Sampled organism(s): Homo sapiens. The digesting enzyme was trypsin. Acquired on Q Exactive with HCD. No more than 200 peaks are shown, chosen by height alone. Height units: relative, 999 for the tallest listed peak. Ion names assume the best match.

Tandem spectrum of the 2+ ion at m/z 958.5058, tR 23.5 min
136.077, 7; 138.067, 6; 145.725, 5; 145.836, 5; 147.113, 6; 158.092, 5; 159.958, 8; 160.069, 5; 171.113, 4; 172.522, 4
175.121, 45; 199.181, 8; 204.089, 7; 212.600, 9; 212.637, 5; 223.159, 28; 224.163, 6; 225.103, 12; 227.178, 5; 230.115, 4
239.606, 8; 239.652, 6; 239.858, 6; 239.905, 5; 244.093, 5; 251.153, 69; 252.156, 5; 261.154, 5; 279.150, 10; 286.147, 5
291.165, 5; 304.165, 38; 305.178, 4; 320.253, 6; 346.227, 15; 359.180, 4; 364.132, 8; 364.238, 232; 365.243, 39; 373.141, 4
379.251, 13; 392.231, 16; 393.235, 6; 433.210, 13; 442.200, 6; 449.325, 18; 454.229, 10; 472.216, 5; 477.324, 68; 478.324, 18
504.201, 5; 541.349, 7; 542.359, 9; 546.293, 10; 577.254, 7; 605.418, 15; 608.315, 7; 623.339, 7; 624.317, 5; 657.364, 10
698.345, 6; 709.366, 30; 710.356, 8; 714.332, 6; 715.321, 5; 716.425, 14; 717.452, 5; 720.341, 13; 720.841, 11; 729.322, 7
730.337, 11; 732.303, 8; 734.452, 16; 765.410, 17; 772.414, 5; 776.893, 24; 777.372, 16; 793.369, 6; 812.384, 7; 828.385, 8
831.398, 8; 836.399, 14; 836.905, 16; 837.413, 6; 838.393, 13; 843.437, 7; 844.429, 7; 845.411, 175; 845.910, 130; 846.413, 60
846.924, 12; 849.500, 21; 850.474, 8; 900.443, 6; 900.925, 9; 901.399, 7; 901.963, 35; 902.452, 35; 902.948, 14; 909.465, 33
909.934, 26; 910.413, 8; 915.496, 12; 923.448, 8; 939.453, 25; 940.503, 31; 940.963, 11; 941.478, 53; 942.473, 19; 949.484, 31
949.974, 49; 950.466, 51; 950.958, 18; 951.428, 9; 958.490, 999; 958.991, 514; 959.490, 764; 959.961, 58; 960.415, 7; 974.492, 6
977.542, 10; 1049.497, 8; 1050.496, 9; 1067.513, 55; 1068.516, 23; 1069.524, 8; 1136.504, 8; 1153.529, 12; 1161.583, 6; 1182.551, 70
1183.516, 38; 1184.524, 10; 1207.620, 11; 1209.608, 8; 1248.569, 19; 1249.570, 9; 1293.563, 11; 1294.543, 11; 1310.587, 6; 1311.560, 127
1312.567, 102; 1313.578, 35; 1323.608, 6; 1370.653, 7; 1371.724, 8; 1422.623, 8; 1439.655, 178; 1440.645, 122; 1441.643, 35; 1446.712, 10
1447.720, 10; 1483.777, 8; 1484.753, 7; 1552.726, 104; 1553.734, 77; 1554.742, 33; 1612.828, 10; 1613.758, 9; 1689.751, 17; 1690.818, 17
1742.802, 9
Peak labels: y1 at 175.121, y2 at 304.165, y3 at 433.210, y4 at 546.293, y5 at 709.366, y6 at 838.393, y7 at 939.453, y8 at 1067.513, y9 at 1182.551, y10 at 1311.560, y11 at 1439.655, y11^2 at 720.341, y12 at 1552.726, y12^2 at 776.893, y13^2 at 845.411, y14^2 at 901.963, b2 at 227.178, b3 at 364.238, b4 at 477.324, b5 at 605.418, b6 at 734.452, b7 at 849.500, b8 at 977.542, b10 at 1207.620, b12 at 1483.777, b13 at 1612.828, y1-NH3 at 158.092, y8-H2O at 1049.497, y8-NH3 at 1050.496, y10-H2O at 1293.563, y10-NH3 at 1294.543, y11-NH3 at 1422.623, y13-H2O^2 at 836.399, y13-NH3^2 at 836.905, b3-H2O at 346.227, a2 at 199.181, a4 at 449.325, p-H2O^2 at 949.484, p-NH3^2 at 949.974, int. LH-CO at 223.159, int. QT at 230.115, int. DQ at 244.093, int. LH at 251.153, int. EDQ at 373.141, int. HLK at 379.251, immonium Y at 136.077, int. LH-CO M+1 at 224.163, int. LH M+1 at 252.156, b3 M+1 at 365.243, b4 M+1 at 478.324, y11^2 M+1 at 720.841, y13-NH3^2 M+1 at 837.413, y13^2 M+1 at 845.910, y13^2 M+2 at 846.413, y8 M+1 at 1068.516, y8 M+2 at 1069.524, y10 M+1 at 1312.567, y10 M+2 at 1313.578, y12 M+1 at 1553.734, y12 M+2 at 1554.742
Interpretation: ILHLKEDQTEYLEER
P(correct): 99%
Formula: C84H134N22O29 | Calculated mass: 1914.9687 Da | Mass error: +14.8 ppm | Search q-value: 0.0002